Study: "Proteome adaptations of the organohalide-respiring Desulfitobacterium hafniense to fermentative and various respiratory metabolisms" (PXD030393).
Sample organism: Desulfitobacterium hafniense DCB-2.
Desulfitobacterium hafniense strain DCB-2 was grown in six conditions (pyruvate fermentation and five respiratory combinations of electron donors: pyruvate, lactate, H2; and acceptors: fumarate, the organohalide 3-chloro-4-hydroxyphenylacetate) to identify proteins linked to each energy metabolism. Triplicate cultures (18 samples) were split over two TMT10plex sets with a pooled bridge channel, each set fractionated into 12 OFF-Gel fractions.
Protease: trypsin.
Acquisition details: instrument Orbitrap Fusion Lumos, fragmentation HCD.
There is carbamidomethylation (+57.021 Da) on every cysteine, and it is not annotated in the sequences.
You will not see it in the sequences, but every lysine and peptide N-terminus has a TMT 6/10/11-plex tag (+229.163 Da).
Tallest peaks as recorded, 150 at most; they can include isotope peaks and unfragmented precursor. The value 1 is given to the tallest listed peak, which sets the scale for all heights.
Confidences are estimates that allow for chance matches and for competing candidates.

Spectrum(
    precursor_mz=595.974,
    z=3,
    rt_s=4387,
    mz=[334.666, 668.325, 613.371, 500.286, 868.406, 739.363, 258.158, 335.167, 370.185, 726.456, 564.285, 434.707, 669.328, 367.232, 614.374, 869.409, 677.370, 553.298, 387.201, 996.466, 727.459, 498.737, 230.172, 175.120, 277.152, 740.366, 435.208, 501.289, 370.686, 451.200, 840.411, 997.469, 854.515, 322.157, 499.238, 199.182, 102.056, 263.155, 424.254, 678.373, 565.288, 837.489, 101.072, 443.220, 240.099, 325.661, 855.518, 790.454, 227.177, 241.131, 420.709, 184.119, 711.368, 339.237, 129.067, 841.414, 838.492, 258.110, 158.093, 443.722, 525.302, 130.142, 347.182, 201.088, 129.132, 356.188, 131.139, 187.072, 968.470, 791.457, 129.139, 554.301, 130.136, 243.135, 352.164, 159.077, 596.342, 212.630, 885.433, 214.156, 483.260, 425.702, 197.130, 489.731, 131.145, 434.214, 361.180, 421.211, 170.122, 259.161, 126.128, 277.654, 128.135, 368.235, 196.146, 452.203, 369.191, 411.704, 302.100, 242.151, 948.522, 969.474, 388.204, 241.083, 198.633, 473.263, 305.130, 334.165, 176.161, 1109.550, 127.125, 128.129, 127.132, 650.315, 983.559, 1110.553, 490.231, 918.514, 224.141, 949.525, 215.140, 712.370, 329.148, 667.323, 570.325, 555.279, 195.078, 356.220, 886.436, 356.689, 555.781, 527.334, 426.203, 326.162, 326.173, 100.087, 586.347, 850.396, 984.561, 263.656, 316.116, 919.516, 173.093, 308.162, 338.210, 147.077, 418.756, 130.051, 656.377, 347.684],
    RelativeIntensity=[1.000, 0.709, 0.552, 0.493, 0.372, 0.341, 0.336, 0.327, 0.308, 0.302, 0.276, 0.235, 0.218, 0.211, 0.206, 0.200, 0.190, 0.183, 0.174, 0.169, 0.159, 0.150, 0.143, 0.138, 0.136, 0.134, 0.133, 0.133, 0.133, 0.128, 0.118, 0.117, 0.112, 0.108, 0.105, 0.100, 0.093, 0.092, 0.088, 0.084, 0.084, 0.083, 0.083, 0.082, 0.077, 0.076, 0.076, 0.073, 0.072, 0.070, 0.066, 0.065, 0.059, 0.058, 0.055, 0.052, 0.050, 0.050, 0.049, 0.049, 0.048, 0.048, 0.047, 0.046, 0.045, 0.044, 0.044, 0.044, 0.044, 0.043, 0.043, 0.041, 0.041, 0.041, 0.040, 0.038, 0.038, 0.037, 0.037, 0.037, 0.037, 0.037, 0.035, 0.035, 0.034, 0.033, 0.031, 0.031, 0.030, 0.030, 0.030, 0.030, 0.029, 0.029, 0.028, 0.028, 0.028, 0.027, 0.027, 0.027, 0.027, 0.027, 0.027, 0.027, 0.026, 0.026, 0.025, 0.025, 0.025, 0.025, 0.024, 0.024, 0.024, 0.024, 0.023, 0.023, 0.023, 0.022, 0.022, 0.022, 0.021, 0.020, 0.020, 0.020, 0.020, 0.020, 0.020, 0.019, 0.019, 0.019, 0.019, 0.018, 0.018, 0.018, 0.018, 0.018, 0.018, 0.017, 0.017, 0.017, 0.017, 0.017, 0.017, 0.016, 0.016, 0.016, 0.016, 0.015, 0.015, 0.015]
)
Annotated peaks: 175.120 (y1), 322.157 (y2), 451.200 (y3), 564.285 (y4), 677.370 (y5), 790.454 (y6), 918.514 (y7), 367.232 (b1), 184.119 (b1^2), 424.254 (b2), 212.630 (b2^2), 553.298 (b3), 277.152 (b3^2), 668.325 (b4), 334.666 (b4^2), 739.363 (b5), 370.185 (b5^2), 868.406 (b6), 434.707 (b6^2), 996.466 (b7), 498.737 (b7^2), 1109.550 (b8), 555.279 (b8^2), 158.093 (y1-NH3), 258.158 (y2-CH4SO), 305.130 (y2-NH3), 387.201 (y3-CH4SO), 500.286 (y4-CH4SO), 613.371 (y5-CH4SO), 726.456 (y6-CH4SO), 854.515 (y7-CH4SO), 983.559 (y8-CH4SO), 650.315 (b4-H2O), 325.661 (b4-H2O^2), 361.180 (b5-H2O^2), 850.396 (b6-H2O), 425.702 (b6-H2O^2), 489.731 (b7-H2O^2), 339.237 (a1), 525.302 (a3), 711.368 (a5), 840.411 (a6), 968.470 (a7), 159.077 (internal GE-CO), 173.093 (internal AE-CO), 187.072 (internal GE), 199.182 (internal LI-CO), 201.088 (internal AE), 214.156 (internal QL-CO), 215.140 (internal LE-CO), 227.177 (internal LI), 240.099 (internal EQ-H2O), 242.151 (internal QL), 243.135 (internal LE), 258.110 (internal EQ), 302.100 (internal GED), 316.116 (internal EDA), 329.148 (internal AEQ), 338.210 (internal ILE-H2O), 356.220 (internal ILE), 101.072 (Q immonium), 102.056 (E immonium), 230.172 (cleaved tag), 126.128 (reporter), 127.125 (reporter), 127.132 (reporter), 128.129 (reporter), 128.135 (reporter), 129.132 (reporter), 129.139 (reporter), 130.136 (reporter), 130.142 (reporter), 131.139 (reporter), 131.145 (reporter), 259.161 (y2-CH4SO+i), 277.654 (b3^2+i), 326.162 (b4-H2O^2+i), 335.167 (b4^2+i), 368.235 (b1+i), 370.686 (b5^2+i), 388.204 (y3-CH4SO+i), 426.203 (b6-H2O^2+i), 435.208 (b6^2+i), 452.203 (y3+i), 490.231 (b7-H2O^2+i), 499.238 (b7^2+i), 501.289 (y4-CH4SO+i), 554.301 (b3+i), 555.781 (b8^2+i), 565.288 (y4+i), 614.374 (y5-CH4SO+i), 669.328 (b4+i), 678.373 (y5+i), 712.370 (a5+i), 727.459 (y6-CH4SO+i), 740.366 (b5+i), 791.457 (y6+i), 841.414 (a6+i), 855.518 (y7-CH4SO+i), 869.409 (b6+i), 919.516 (y7+i), 969.474 (a7+i), 984.561 (y8-CH4SO+i), 997.469 (b7+i), 1110.553 (b8+i)
Call: HGEDAEQLILEM[Oxidation]R (confidence 99%)
Formula: C72[13C]4H125N20[15N]O26S
Calculated mass: 1784.8930 Da
Cleavages seen: 12 of 12
Source protein: Serine--tRNA ligase (serS, B8FXX3)
Protein's organism: Desulfitobacterium hafniense
Stretches of unproven order: none